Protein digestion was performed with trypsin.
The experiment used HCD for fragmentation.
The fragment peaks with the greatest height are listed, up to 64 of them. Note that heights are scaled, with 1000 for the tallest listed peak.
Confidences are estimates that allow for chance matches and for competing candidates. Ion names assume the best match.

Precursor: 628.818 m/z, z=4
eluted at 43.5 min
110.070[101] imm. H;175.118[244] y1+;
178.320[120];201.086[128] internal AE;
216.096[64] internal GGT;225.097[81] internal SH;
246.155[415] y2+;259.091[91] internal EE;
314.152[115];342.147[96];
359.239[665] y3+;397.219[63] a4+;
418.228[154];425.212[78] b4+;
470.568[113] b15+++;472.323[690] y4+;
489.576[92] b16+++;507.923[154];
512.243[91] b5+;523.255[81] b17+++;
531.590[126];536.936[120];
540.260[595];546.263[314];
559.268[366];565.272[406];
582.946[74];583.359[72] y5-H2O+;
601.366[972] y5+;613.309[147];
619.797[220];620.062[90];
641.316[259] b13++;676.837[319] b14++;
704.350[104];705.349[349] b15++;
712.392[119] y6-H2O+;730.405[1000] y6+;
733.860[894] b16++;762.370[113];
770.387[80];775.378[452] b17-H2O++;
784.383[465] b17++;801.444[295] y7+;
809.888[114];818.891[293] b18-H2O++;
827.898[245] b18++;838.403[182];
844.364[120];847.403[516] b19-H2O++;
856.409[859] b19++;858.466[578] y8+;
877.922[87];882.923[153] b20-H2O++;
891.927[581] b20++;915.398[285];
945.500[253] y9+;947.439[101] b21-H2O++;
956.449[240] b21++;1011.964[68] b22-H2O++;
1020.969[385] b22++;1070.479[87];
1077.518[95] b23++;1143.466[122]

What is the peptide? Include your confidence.
#1 LSSHSFAPRPSGGAGGTSGAEEIIAR	0.99

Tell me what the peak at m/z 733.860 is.
Assignment for m/z 733.860: b16++, i.e. the first 16 residues (LSSHSFAPRPSGGAGG), charge 2+.

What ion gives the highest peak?
Peak m/z 730.405 -> y6+: the last 6 residues (EEIIAR), charge 1+.

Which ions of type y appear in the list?
y1, y2, y3, y4, y5, y6, y7, y8 and y9.

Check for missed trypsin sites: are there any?
No, none.